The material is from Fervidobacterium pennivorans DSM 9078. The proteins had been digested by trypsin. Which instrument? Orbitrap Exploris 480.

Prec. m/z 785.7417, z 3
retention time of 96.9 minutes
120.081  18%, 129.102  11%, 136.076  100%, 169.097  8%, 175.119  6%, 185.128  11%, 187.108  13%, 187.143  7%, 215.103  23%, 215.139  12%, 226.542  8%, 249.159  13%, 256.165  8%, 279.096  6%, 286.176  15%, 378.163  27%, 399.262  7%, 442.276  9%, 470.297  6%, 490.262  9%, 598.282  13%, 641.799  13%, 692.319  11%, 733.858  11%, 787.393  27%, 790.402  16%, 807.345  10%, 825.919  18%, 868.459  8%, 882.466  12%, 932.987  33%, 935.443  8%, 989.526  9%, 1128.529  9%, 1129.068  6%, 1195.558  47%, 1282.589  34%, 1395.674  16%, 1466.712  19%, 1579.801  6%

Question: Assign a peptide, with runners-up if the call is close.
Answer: VDYITLAIALSPYKDSDEVSR
Est. probability: 99%
Alternatives: none in contention

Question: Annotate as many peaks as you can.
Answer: 136.076 -> Imm-Y | 175.119 -> y1 | 185.128 -> internal LA | 187.108 -> a2 | 187.143 -> internal IT-CO | 215.103 -> b2 | 215.139 -> internal IT | 256.165 -> internal AIA | 279.096 -> internal DY | 286.176 -> internal TLA | 378.163 -> b3 | 399.262 -> internal ITLA | 490.262 -> y4 | 598.282 -> y10^2+ | 641.799 -> y11^2+ | 692.319 -> y6 | 733.858 -> y13^2+ | 790.402 -> y14^2+ | 807.345 -> y7 | 825.919 -> y15^2+ | 882.466 -> y16^2+ | 932.987 -> y17^2+ | 935.443 -> y8 | 989.526 -> y18^2+ | 1195.558 -> y10 | 1282.589 -> y11 | 1395.674 -> y12 | 1466.712 -> y13 | 1579.801 -> y14

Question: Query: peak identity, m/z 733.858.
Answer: mz=733.858; ion=y13^2+; description=the last 13 residues (ALSPYKDSDEVSR), charge 2+

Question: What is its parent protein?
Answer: ABC-type dipeptide/oligopeptide/nickel transport system, permease component (Ferpe_1460, H9UDD6), residues 201 to 221.

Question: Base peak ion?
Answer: m/z 136.076 = Imm-Y; the immonium ion of tyrosine.